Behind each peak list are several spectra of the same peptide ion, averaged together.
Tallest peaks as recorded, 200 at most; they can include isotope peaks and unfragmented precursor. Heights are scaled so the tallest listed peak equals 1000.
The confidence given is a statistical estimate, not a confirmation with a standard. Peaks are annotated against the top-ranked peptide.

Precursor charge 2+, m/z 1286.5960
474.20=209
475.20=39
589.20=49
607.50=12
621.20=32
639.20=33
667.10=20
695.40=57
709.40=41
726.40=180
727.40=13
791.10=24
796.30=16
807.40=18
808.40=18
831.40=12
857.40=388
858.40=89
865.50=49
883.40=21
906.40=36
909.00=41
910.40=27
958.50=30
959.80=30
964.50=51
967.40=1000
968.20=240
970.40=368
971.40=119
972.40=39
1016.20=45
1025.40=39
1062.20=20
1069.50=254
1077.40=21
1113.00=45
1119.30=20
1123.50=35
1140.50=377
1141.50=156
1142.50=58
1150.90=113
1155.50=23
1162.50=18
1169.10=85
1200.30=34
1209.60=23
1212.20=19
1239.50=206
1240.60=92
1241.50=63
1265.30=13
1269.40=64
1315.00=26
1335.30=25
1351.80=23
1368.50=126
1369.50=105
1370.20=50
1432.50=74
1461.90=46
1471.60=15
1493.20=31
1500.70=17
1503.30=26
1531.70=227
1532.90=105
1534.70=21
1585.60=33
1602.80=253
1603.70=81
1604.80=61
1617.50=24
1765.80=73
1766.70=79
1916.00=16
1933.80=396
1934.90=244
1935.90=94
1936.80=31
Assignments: 474.20 = y4; 589.20 = y5; 726.40 = y6; 857.40 = y7; 1069.50 = y9; 1140.50 = y10; 1239.50 = y11; 1368.50 = y12; 1531.70 = y13; 1765.80 = y15; 883.40 = y15++; 1933.80 = y17; 967.40 = y17++; 639.20 = b5; 1432.50 = b12; 709.40 = y6-NH3; 1123.50 = y10-NH3; 621.20 = b5-H2O; 970.40 = y8 or b8; 1602.80 = y14 or b14; 475.20 = y4 isotope; 727.40 = y6 isotope; 858.40 = y7 isotope; 1141.50 = y10 isotope; 1240.60 = y11 isotope; 1369.50 = y12 isotope; 1766.70 = y15 isotope; 1934.90 = y17 isotope
Leading candidate: C(cam)ISYDPAYAYEVAVIMHDGLER
Match confidence: secure
Mods: carbamidomethylation on C1
Calculated mass: 2571.1774 Da
Bond coverage: 11 of 21
Source protein: Pyruvate dehydrogenase E1 component (aceE, P0AFG8)
Location: 656-677
Stretches of unproven order: C1-D5, P6-A7, Y8-A9, V14-I15, G19-R22

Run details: organism=Escherichia coli. Dissociation method: CID. Fragment tolerance: 0.5 m/z.